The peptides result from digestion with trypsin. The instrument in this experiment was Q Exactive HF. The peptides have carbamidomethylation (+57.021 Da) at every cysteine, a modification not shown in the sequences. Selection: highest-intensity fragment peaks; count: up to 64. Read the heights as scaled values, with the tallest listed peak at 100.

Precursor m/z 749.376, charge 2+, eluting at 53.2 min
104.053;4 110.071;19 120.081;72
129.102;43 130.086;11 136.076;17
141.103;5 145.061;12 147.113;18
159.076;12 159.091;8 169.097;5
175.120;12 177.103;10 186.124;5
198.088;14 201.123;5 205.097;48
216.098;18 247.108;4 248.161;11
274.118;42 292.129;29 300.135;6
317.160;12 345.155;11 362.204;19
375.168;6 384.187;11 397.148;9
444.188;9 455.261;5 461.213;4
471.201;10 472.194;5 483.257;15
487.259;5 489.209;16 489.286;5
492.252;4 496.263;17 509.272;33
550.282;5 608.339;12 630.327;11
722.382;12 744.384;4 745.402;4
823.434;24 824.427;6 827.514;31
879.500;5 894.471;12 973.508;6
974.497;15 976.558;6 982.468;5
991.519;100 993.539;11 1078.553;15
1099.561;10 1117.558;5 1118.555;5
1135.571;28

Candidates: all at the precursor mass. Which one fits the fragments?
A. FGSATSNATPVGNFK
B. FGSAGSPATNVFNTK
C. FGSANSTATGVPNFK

Choice B, FGSAGSPATNVFNTK. For the b and y ions, the match counts are 4 for A, 14 for B and 4 for C.

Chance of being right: 90%
Peak labels: 991.519 = y9; 120.081 = immonium F; 205.097 = b2; 129.102 = y1-18; 274.118 = b3-18; 509.272 = y4; 292.129 = b3; 1135.571 = y11; 823.434 = y7; 362.204 = y3; 147.113 = y1; 216.098 = internal TN; 496.263 = y9(2+); 489.209 = b6-18; 483.257 = internal PATNV; 974.497 = y9-17; 1078.553 = y10; 198.088 = internal TN-18; 145.061 = internal GS; 722.382 = y6; 894.471 = y8; 608.339 = y5; 159.076 = internal SA; 345.155 = b4-18; 384.187 = internal PATN; 630.327 = internal PATNVF; 130.086 = y1-17; 248.161 = y2; 177.103 = a2; 973.508 = y9-18; 169.097 = internal PA; 1118.555 = y11-17; 1117.558 = y11-18; 141.103 = internal PA-28; 487.259 = y9-18(2+)